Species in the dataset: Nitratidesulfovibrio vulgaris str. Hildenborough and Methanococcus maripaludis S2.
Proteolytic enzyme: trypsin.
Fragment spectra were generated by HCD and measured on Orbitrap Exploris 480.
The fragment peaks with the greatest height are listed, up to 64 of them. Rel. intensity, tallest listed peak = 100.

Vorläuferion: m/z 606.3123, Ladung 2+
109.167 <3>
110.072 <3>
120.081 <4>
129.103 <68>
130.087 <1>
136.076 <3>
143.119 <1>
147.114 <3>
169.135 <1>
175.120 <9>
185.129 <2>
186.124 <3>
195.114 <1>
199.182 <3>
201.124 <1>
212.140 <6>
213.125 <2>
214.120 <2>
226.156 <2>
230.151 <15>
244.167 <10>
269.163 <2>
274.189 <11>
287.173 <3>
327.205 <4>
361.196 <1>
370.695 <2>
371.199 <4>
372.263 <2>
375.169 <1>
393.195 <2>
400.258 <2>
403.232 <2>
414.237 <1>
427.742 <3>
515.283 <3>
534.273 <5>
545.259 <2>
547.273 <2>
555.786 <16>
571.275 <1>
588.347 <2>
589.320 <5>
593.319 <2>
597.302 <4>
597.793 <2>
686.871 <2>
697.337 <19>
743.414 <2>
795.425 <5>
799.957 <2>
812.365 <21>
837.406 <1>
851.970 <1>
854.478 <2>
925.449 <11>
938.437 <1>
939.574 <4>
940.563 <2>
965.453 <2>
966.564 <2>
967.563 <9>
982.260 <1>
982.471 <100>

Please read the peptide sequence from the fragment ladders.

The uncharged mass of the precursor at m/z 606.3123 (2+) is 1210.610 Da.

Start at 19.018 (water plus a proton) and follow the y series from the C-terminus:
y1 175.120: +156.102 = R
y2 274.189: +99.069 = V
y3 403.232: +129.043 = E
y4 534.273: +131.041 = M
y5 697.337: +163.064 = Y
y6 812.365: +115.028 = D
y7 925.449: +113.084 = L/I
y8 982.471: +57.022 = G
Going from the last y ion to the whole peptide (MH+): 229.15 = possibly K + T

b series (read from the N-terminus; start 1.007, a proton):
b2 230.151: +229.144 = possibly K + T
b3 287.173: +57.022 = G
b4 400.258: +113.085 = L/I
b5 515.283: +115.025 = D
b? 938.437: +423.154 = a stretch that the mass alone does not identify
MH+ - H2O - last b ion: 255.17 = possibly R + V

These steps get as far as <229.144>GLDYMEVR, leaving the gaps open. Each L may be isoleucine.

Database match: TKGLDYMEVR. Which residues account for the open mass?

229.144: TK, 229.143 by calculation
Its calculated mass is 1210.602 Da, and the precursor gives 1210.610.

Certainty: 99%
Marked peaks: Y immonium 136.08, y(1) 175.12, int(KG) 186.12, b(2)-H2O 212.14, b(2)-NH3 213.13, b(2) 230.15, b(3)-H2O 269.16, y(2) 274.19, b(3) 287.17, a(4) 372.26, b(4) 400.26, y(3) 403.23, int(KGLD) 414.24, b(5) 515.28, y(4) 534.27, y(9)-NH3²⁺ 547.27, y(9)²⁺ 555.79, prec-H2O²⁺ 597.30, prec-NH3²⁺ 597.79, y(5) 697.34, y(6) 812.37, y(7) 925.45, b(8) 938.44, y(8)-NH3 965.45, y(8) 982.47